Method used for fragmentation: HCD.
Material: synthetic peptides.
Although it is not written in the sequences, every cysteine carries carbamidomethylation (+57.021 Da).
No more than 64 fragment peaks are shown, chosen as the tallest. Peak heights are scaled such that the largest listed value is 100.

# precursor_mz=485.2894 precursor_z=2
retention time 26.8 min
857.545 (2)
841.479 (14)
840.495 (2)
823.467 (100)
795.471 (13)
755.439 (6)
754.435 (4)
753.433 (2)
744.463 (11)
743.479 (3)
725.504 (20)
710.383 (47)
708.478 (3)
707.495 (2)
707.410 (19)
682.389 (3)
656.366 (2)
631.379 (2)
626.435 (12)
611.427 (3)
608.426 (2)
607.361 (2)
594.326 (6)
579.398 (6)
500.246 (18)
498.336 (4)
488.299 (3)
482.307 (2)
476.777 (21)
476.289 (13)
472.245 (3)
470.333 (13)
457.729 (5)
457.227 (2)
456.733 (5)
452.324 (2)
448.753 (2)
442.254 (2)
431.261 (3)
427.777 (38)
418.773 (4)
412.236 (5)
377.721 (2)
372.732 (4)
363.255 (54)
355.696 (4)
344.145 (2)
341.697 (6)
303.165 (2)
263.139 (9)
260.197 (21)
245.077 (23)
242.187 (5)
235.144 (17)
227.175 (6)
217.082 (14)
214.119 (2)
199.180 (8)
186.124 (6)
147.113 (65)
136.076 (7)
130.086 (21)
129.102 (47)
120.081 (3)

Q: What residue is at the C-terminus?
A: K = lysine.

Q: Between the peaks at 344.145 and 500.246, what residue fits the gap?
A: Here the gap is 156.101, a match for arginine (R) with its residue mass of 156.101.

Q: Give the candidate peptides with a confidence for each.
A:
1. DEVRPLLK: 99%

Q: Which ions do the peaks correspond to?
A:
| m/z | ion |
|---|---|
| 147.113 | y1 |
| 260.197 | y2 |
| 470.333 | y4 |
| 626.435 | y5 |
| 725.504 | y6 |
| 363.255 | y6²⁺ |
| 427.777 | y7²⁺ |
| 245.077 | b2 |
| 344.145 | b3 |
| 500.246 | b4 |
| 710.383 | b6 |
| 355.696 | b6²⁺ |
| 823.467 | b7 |
| 412.236 | b7²⁺ |
| 129.102 | y1-H2O |
| 130.086 | y1-NH3 |
| 242.187 | y2-H2O |
| 452.324 | y4-H2O |
| 708.478 | y6-NH3 |
| 418.773 | y7-H2O²⁺ |
| 217.082 | a2 |
| 682.389 | a6 |
| 795.471 | a7 |
| 476.289 | p-H2O²⁺ |
| 476.777 | p-NH3²⁺ |
| 199.180 | LL-CO internal |
| 227.175 | LL internal |

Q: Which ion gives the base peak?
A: The ion b7 accounts for m/z 823.467: the first 7 residues (DEVRPLL), charge 1+.

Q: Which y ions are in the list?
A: y1, y2, y4, y5, y6 and y7.